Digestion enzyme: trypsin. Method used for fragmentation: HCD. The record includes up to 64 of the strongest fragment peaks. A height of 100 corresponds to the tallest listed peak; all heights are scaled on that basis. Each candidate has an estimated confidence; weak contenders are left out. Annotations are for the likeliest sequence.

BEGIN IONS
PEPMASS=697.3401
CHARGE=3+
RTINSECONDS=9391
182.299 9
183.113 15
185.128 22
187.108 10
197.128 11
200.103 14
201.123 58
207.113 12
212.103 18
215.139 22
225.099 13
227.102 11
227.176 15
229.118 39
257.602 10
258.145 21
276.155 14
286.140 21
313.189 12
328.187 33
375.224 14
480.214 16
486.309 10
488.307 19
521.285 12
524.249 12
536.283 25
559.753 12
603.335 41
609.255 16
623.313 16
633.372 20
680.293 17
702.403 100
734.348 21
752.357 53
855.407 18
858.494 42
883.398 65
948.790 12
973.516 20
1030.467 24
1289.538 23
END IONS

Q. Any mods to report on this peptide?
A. No modification to report.

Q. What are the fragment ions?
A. 276.16 = y_2, 375.22 = y_3, 488.31 = y_4, 603.34 = y_5, 702.40 = y_6, 858.49 = y_8, 973.52 = y_9, 734.35 = y_13++, 229.12 = b_2, 286.14 = b_3, 536.28 = b_5, 623.31 = b_6, 752.36 = b_7, 883.40 = b_8, 1030.47 = b_9, 1289.54 = b_12, 201.12 = a_2, 258.15 = a_3, 855.41 = a_8, 225.10 = internal-HS, 328.19 = internal-VDL

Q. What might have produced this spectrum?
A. {"DLGIHSEMFSDGVVDLVEK": "near certain"}

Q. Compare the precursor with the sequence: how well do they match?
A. Compared with the calculated m/z (697.3419), the error amounts to -2.5 ppm.

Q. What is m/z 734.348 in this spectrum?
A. m/z 734.348 is due to y_13++, that is, the last 13 residues (EMFSDGVVDLVEK), charge 2+.